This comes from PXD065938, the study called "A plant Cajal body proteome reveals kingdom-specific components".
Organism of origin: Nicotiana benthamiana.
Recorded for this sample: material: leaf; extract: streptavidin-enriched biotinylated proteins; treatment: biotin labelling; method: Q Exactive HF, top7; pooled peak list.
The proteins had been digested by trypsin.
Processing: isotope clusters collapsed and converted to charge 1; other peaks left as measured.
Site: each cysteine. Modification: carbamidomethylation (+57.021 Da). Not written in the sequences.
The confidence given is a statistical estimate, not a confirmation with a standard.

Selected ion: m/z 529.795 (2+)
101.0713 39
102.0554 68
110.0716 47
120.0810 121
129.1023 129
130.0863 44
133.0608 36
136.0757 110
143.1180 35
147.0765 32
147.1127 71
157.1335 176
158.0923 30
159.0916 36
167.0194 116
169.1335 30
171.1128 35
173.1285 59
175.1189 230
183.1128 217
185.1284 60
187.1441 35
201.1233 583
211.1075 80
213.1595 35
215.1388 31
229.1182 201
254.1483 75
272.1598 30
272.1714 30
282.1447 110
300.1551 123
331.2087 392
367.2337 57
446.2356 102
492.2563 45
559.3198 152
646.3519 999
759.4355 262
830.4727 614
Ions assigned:
102.0554: a1
143.1180: internal-VA-CO
157.1335: internal-AI-CO
158.0923: y1-NH3
171.1128: internal-VA
175.1189: y1
185.1284: internal-AI
201.1233: a2
211.1075: b2-H2O
229.1182: b2
272.1598: a3
282.1447: b3-H2O
300.1551: b3
331.2087: y3
446.2356: y4
559.3198: y5
646.3519: y6
759.4355: y7
830.4727: y8
ID: EVAISLDGVR
ID confidence: confident
Other contenders: none
Formula: C45H79N13O16
Share of listed intensity explained: 75%
Bond coverage: 7 of 9
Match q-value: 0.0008
Neutral mass: 1057.575 Da
Residues the ladder does not order: E1-V2, G8-V9